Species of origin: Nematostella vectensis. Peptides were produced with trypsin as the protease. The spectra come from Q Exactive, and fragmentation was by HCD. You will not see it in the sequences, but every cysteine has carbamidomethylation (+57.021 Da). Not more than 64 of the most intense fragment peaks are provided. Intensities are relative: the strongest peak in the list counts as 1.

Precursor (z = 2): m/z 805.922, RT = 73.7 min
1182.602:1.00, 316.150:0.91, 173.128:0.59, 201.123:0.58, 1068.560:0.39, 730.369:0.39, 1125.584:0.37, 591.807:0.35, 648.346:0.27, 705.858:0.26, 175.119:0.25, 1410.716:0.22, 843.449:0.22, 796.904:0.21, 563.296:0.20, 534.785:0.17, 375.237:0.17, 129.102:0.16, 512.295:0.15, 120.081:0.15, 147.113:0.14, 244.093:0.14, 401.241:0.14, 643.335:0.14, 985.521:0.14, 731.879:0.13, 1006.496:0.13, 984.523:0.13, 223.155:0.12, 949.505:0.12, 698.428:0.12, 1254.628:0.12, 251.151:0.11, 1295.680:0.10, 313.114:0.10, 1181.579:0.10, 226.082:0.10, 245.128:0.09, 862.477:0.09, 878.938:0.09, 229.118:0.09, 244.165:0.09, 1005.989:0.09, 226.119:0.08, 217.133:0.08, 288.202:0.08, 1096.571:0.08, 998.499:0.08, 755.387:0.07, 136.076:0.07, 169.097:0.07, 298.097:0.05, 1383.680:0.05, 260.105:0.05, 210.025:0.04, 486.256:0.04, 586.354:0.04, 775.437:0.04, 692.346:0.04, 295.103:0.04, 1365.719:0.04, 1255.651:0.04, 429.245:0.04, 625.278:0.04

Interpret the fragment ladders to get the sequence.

The precursor appears at m/z 805.922 with charge 2+; its neutral mass is 1609.829 Da.

y-ion series, C-terminus onward, starting at 19.018 (water plus a proton):
y1 175.119: +156.101 = R
y2 288.202: +113.083 = L/I
y3 375.237: +87.035 = S
y4 512.295: +137.058 = H
y5 643.335: +131.040 = M
y6 730.369: +87.034 = S
y7 843.449: +113.080 = L/I
y9 1068.560: +225.111 = a gap consistent with P + Q
y10 1125.584: +57.024 = G
y11 1182.602: +57.018 = G
y12 1295.680: +113.078 = L/I
y13 1410.716: +115.036 = D
Subtracting the last y ion from MH+: 200.12 = a gap consistent with L/I + S, or T + V

b ions, from the N-terminus, starting at a proton (1.007):
b2 201.123: +200.116 = a gap consistent with L/I + S, or T + V
b3 316.150: +115.027 = D
b5 486.256: +170.106 = a gap consistent with A + V, or G + L/I

Reading, N- to C-terminus: (200.116 Da)DLGG(225.111 Da)LSMHSLR (unresolved stretches are given as masses). Leu and Ile weigh the same, so both are written L.

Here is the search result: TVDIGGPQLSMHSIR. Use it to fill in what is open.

200.116 Da is TV, whose residues add up to 200.116.
225.111 Da is PQ, whose residues add up to 225.111.
Its calculated mass is 1609.825 Da, and the precursor gives 1609.829.

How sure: 99%
Peak annotations:
mz,ion
1182.602,y11
316.150,b3
173.128,a2
201.123,b2
1068.560,y9
730.369,y6
1125.584,y10
591.807,y11²⁺
648.346,y12²⁺
705.858,y13²⁺
175.119,y1
1410.716,y13
843.449,y7
563.296,y10²⁺
534.785,y9²⁺
375.237,y3
512.295,y4
643.335,y5
1295.680,y12
229.118,internal-DI
226.119,internal-PQ
288.202,y2
486.256,b5